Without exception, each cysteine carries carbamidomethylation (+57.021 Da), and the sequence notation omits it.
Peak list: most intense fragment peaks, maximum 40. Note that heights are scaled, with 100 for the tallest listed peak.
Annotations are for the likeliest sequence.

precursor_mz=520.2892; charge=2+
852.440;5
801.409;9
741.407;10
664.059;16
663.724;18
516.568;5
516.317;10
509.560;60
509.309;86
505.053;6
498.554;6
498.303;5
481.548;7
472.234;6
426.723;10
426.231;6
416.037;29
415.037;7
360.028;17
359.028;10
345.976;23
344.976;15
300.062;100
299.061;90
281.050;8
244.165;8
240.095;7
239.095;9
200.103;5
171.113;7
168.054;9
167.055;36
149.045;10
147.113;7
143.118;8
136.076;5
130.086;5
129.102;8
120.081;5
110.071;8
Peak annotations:
110.071	Imm-H
129.102	y1-H2O
130.086	y1-NH3
143.118	a2
147.113	y1
171.113	b2
426.723	y8-NH3++
472.234	y4
741.407	y7
852.440	y8-NH3
Suggested sequence: VAQGLVHMGK (prob. 90%)
Monoisotopic mass: 1038.5644 Da
Precursor mass error: -0.6 ppm
Cleavages seen: 4 of 9
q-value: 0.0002
Organism: Phaffia rhodozyma
Measured neutral mass: 1038.564 Da
Order not fixed by the main ion series: V1-A2, G4-V6, H7-G9

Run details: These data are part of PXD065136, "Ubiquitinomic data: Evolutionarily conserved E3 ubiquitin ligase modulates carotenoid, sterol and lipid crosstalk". The sample originates from Phaffia rhodozyma. Sample conditions: strain: CBS 6938; material: cells; time: 12 h culture; extract: K-ε-GG ubiquitin remnant peptide enrichment. Cleavage enzyme: trypsin. Spectra were recorded on Q Exactive HF-X using HCD fragmentation.